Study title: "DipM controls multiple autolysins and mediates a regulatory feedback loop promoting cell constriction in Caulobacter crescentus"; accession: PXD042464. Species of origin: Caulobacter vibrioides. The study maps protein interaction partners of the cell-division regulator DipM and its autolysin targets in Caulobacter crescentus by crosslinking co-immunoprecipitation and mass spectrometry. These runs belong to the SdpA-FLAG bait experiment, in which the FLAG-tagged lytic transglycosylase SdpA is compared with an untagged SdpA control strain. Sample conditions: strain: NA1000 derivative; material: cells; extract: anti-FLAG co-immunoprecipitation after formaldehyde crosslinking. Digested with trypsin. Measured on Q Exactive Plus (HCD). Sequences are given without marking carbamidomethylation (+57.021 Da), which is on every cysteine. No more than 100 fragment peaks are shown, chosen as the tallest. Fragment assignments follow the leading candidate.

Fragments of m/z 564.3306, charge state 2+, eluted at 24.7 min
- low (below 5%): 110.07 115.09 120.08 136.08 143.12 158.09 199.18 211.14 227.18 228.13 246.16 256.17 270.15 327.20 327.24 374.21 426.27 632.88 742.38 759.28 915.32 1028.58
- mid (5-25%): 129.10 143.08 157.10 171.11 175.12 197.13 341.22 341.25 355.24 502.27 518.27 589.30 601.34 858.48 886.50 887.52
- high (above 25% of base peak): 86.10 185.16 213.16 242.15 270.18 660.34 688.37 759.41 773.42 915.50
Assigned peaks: imm(L/I) at 86.10 | int GV-CO at 129.10 | int LG-CO at 143.12 | int GV at 157.10 | y(1)-NH3+ at 158.09 | int LG at 171.11 | y(1)+ at 175.12 | a(2)+ at 185.16 | b(2)+ at 213.16 | int VQ at 228.13 | y(2)+ at 246.16 | b(3)+ at 270.18 | int LGVA at 341.22 | y(3)+ at 374.21 | y(4)+ at 502.27 | y(5)+ at 601.34 | y(6)+ at 688.37 | y(7)-NH3+ at 742.38 | y(7)+ at 759.41 | y(8)+ at 858.48 | y(9)+ at 915.50 | y(10)+ at 1028.58
Top hit: VLGVASVQQAR
Match probability: 0.99
Chemical formula: C48H86N16O15 | Calculated monoisotopic mass: 1126.6459 Da | Cleavages seen: 10 of 10 | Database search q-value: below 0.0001 | Organism: Caulobacter vibrioides | Observed mass: 1126.647 Da | Order taken from the database: none
Probably co-isolated: AAVILAAGQGTR [z=2] - b(2)+ at 143.08 | b(3)+ at 242.15 | b(4)+ at 355.24 | y(5)+ at 518.27 | y(6)+ at 589.30 | y(7)+ at 660.34 | y(8)+ at 773.42 | y(9)+ at 886.50